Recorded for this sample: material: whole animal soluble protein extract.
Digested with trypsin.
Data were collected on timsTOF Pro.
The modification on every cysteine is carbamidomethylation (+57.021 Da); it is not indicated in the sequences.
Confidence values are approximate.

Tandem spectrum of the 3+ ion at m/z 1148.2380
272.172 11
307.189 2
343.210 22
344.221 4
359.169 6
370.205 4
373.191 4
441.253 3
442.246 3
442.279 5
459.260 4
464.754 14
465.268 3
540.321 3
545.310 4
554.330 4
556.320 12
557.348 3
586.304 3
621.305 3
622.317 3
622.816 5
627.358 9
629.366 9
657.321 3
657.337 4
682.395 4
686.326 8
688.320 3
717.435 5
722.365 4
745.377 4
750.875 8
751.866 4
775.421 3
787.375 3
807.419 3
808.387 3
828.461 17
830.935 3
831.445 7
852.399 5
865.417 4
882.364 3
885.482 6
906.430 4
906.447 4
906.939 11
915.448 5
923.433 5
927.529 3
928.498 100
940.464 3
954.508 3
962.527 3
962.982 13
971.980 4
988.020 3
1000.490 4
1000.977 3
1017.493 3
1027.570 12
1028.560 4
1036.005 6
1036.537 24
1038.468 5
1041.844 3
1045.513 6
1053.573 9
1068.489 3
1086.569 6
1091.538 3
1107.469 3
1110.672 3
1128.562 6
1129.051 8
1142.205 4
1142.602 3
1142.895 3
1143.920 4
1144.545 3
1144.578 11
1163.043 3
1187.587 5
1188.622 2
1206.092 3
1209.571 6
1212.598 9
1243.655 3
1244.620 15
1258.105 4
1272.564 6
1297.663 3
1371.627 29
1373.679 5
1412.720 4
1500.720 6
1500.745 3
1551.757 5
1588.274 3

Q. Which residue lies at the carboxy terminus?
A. R = arginine.

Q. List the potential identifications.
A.
1. QFTLMSGSADSFVPFLTIGAQGCVPGFANVAPR (confident, 98%)

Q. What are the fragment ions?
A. 272.17 y2, 343.21 y3, 359.17 b3-H2O, 373.19 internal-PGFA, 442.28 y4, 459.26 internal-PFLT, 464.75 y9²⁺, 556.32 y5, 586.30 internal-PGFANV, 621.31 b5, 622.82 y12²⁺, 627.36 y6, 629.37 internal-PFLTIG, 722.37 y14²⁺, 750.88 y15²⁺, 807.42 y16²⁺, 831.45 y8, 852.40 b8, 923.43 b9, 928.50 y9, 988.02 y19²⁺, 1027.57 y10, 1036.54 y20²⁺, 1038.47 b10, 1107.47 b11-H2O, 1187.59 y11, 1244.62 y12, 1272.56 b12, 1371.63 b13, 1500.75 y15